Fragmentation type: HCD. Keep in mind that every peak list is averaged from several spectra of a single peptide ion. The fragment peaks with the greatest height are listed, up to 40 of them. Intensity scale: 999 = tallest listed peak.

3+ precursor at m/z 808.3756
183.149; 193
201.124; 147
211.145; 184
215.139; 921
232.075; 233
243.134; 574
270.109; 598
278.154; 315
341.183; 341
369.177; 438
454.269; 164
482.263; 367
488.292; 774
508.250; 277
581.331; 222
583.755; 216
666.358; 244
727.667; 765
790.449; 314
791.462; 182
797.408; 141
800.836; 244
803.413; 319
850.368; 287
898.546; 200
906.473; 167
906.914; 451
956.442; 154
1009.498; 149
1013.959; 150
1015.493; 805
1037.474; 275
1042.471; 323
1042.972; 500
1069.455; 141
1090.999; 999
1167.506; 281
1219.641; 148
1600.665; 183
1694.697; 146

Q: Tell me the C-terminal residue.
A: Lysine (K)

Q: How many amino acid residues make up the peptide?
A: Its length is 21 residues.

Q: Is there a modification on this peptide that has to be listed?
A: Yes. To be listed: a sodium ion in place of a proton on D10.

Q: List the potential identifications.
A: IEPGDVLVTDMTDPDWEPIMK and a sodium ion in place of a proton (+21.982 Da), position not fixed by the fragments
How sure: 99%

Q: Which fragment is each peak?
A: 1090.999 y(19)++ | 215.139 a(2) | 1015.493 y(8) | 488.292 y(4) | 727.667 y(19)+++ | 270.109 internal PGD | 243.134 b(2) | 1042.972 y(18)++ M+1 | 906.914 y(15)++ | 369.177 internal PGDV | 482.263 internal PGDVL | 1042.471 y(18)++ | 803.413 y(6) | 278.154 y(2) | 850.368 y(14)++ | 508.250 y(8)++ | 800.836 y(13)++ | 581.331 internal PGDVLV | 183.149 internal PI-CO | 211.145 internal PI | 1600.665 y(13) | 956.442 y(16)++ | 1013.959 y(17)++ | 201.124 internal VT